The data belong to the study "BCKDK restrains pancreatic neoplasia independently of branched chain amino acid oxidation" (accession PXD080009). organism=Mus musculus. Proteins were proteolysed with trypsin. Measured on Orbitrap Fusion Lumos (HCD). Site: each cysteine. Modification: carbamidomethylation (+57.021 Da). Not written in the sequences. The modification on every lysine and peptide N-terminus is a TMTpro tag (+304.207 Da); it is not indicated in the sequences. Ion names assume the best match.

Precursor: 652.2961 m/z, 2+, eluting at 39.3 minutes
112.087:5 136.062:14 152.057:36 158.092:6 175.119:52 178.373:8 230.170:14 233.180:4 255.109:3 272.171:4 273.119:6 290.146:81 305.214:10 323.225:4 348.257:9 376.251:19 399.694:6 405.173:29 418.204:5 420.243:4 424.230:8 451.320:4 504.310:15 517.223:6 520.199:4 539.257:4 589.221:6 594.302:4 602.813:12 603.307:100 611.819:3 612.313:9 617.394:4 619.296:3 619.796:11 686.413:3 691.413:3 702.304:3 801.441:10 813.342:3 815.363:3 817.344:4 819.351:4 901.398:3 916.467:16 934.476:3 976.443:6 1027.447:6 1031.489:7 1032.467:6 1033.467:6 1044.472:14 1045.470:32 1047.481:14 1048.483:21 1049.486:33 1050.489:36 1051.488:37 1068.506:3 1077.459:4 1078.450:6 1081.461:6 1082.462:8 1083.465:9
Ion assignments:
Imm-R-17 112.087
y(1)-17 158.092
y(1) 175.119
y(2)-17 273.119
y(2) 290.146
tag ion 305.214
a(1) 348.257
b(1) 376.251
y(3) 405.173
b(2) 504.310
y(4) 520.199
y(5)-98 589.221
precursor-98^2 603.307
b(3) 617.394
b(4)-98 686.413
y(6)-98 702.304
b(5)-98 801.441
b(6)-98 916.467
b(7)-98 1031.489
Top hit: AQIS(+79.97)DDDR
Confidence in the match: 0.99
Other possibilities: none in contention
Modified residues: phosphorylation on S4; Elemental formula: C43[13C]7H84N13[15N]2O23P; Intensity explained: 47%; Cleavages seen: 7 of 7; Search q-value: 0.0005; Protein match: RNA polymerase-associated protein LEO1 (Leo1, Q5XJE5); Location: 195-202; Measured neutral mass: 1302.578 Da; Order taken from the database: none